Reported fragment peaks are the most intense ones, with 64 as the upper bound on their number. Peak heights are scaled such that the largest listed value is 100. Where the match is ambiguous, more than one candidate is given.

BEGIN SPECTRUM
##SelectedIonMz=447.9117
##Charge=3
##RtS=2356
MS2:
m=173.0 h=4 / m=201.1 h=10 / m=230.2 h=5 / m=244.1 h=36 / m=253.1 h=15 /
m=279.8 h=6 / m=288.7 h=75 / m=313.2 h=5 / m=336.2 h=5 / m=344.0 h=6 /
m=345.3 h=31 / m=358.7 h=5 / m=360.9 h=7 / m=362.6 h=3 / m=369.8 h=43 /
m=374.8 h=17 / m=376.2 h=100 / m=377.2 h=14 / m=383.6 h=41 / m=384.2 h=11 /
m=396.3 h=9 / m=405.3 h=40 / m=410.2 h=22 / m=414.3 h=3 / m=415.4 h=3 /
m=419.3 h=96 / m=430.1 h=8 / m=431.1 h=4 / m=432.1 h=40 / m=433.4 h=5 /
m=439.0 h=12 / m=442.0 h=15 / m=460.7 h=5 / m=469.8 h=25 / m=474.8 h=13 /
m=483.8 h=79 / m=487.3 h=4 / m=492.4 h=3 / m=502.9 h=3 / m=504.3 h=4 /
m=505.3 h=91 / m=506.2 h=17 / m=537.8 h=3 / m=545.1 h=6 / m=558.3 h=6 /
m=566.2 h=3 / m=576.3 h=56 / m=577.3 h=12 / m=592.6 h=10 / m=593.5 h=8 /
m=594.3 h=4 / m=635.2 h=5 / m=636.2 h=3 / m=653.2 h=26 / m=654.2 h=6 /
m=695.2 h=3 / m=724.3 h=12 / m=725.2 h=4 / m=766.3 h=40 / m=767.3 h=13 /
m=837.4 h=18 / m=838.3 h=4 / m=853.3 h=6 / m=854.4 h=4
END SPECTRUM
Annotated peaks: 376.2 [y1 +K(tmt)], 505.3 [y2 +E], 253.1 [y2^2+], 576.3 [y3 +A], 288.7 [y3^2+], 345.3 [y4^2+ +L], 502.9 [y7^2+ +DSI], 201.1 [b2 +AE], 653.2 [b6], 766.3 [b7 +L], 383.6 [b7^2+], 837.4 [b8 +A], 419.3 [b8^2+], 483.8 [b9^2+ +E], 487.3 [y2-H2O], 558.3 [y3-H2O], 635.2 [b6-H2O], 374.8 [b7-H2O^2+], 410.2 [b8-H2O^2+], 474.8 [b9-H2O^2+], 173.0 [a2], 442.0 [precursor-H2O^3+], 377.2 [y1 isotope], 506.2 [y2 isotope], 577.3 [y3 isotope], 636.2 [b6-H2O isotope], 654.2 [b6 isotope], 767.3 [b7 isotope], 838.3 [b8 isotope]
Interpretation: AEHDSILAEK(tmt) (prob. 0.99)
Chemical formula: C55[13C]4H97N14[15N]O20 | Calculated mass: 1340.7139 Da | Intensity explained: 70% | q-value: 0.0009 | Protein match: Threonine--tRNA ligase 1, cytoplasmic (TARS1, P26639) | Protein positions: 66-75 | Observed mass: 1340.713 Da | Residues the ladder does not order: A1-E2, D4-I6

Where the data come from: The material is from Homo sapiens. Live SH-SY5Y cells treated with probe (5 µM) ± competitor (25 µM) 30 min; lysis, CuAAC click to biotin-azide, MeOH/CHCl3 precipitation, reduction/alkylation, streptavidin enrichment, on-bead trypsin digestion, TMT labelling, fractionation; Orbitrap Fusion Lumos. Sample conditions: strain: SH-SY5Y; material: cell lysate; extract: streptavidin enrichment of probe-labelled proteins. Proteolytic enzyme: trypsin. Instrument: Orbitrap Fusion Lumos; fragmentation: CID. Fragment masses are of low resolution, good to about 0.5 m/z.